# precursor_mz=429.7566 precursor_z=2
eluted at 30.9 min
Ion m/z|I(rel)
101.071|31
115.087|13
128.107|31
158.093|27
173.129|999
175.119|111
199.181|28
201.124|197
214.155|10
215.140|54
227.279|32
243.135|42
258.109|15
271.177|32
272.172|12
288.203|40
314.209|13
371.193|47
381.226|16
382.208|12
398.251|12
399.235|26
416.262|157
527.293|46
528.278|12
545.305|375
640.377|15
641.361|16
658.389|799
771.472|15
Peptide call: SLLEQLR (prob. 50%); else SLLEQIR (prob. 50%)
Interpreted peaks (first sequence):
y1 175.12
y2 288.20
y3 416.26
y4 545.31
y5 658.39
y6 771.47
b2 201.12
b3 314.21
y1-NH3 158.09
y2-NH3 271.18
y3-H2O 398.25
y3-NH3 399.24
y4-H2O 527.29
y4-NH3 528.28
y5-H2O 640.38
y5-NH3 641.36
a2 173.13
int LE-CO 215.14
int LE 243.14
int EQ 258.11
int LEQ 371.19
immonium Q 101.07

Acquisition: The digest was prepared with trypsin. Ions fragmented via HCD.